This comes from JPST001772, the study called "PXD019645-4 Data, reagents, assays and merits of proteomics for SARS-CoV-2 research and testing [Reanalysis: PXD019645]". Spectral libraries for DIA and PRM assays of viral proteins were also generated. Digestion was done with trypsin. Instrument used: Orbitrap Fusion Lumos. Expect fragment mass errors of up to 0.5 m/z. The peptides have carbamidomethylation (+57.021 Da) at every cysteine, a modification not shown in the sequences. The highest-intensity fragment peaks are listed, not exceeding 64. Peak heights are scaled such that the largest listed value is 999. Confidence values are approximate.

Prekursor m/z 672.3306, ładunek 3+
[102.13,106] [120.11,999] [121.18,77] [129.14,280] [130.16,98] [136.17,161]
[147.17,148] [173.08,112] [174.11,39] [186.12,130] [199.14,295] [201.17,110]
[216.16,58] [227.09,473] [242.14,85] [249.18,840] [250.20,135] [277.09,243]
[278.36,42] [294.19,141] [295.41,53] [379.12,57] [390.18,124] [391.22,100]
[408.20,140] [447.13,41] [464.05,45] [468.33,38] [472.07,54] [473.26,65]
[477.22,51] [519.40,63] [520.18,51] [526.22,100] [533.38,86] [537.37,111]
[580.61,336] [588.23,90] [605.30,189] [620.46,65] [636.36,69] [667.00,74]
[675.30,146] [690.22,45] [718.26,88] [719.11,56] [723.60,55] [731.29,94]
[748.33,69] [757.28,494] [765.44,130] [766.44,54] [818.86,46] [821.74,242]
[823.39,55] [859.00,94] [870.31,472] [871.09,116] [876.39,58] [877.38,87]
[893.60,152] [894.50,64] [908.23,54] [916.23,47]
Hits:
1. FEPEYSQIKQEVENFK (confidence 99%)
Modifications: none
Error: +0.8 ppm
Backbone bonds with an ion: 11 of 15
Marked peaks: 120.11 (immonium F) | 129.14 (y_1-18) | 136.17 (immonium Y) | 147.17 (y_1) | 249.18 (a_2) | 277.09 (b_2) | 294.19 (y_2) | 390.18 (y_3-18) | 408.20 (y_3) | 519.40 (y_4-18) | 537.37 (y_4) | 580.61 (y_14^3+) | 636.36 (y_5) | 675.30 (y_11^2+) | 757.28 (y_12^2+) | 765.44 (y_6) | 766.44 (y_6 iso1) | 821.74 (y_13^2+) | 870.31 (y_14^2+) | 876.39 (y_7-17) | 893.60 (y_7) | 894.50 (y_7 iso1)